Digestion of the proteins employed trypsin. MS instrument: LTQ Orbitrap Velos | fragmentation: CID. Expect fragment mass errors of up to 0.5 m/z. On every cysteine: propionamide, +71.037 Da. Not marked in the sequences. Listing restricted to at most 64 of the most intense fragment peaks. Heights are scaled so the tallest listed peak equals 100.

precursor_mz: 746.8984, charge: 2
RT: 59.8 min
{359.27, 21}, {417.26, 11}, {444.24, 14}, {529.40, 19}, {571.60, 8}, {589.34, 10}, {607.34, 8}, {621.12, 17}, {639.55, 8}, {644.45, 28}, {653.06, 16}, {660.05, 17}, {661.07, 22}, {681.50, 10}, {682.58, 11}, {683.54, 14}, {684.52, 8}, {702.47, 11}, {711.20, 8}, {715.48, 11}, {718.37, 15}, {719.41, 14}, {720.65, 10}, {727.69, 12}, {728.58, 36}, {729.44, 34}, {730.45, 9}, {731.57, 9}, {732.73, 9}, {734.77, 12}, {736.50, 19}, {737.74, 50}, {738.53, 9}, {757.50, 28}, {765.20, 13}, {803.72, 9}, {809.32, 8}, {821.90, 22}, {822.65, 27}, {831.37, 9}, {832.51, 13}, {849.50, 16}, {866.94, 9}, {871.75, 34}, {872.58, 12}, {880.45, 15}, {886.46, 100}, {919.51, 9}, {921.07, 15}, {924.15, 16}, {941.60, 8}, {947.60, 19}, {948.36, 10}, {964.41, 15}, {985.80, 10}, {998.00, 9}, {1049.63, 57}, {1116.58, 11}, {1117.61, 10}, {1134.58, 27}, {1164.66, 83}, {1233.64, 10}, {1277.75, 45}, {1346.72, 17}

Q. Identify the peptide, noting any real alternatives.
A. {"NTLDYEIDGIVIK": "99%"}

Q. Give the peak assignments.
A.
| m/z | ion |
|---|---|
| 359.27 | y3+ +VIK |
| 529.40 | y5+ +GI |
| 644.45 | y6+ +D |
| 757.50 | y7+ +I |
| 886.46 | y8+ +E |
| 1049.63 | y9+ +Y |
| 1164.66 | y10+ +D |
| 1277.75 | y11+ +L |
| 639.55 | y11++ |
| 444.24 | b4+ |
| 607.34 | b5+ +Y |
| 736.50 | b6+ +E |
| 849.50 | b7+ +I |
| 964.41 | b8+ +D |
| 1134.58 | b10+ +GI |
| 1233.64 | b11+ +V |
| 1346.72 | b12+ +I |
| 589.34 | b5-H2O+ |
| 718.37 | b6-H2O+ |
| 831.37 | b7-H2O+ |
| 832.51 | b7-NH3+ |
| 1116.58 | b10-H2O+ |
| 737.74 | prec-H2O++ |

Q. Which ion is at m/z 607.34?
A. The peak at m/z 607.34 is the ion b5+, which here means the first 5 residues (NTLDY), charge 1+.

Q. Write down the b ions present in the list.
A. b4, b5, b6, b7, b8, b10, b11 and b12.

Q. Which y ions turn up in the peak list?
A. y3, y5, y6, y7, y8, y9, y10 and y11.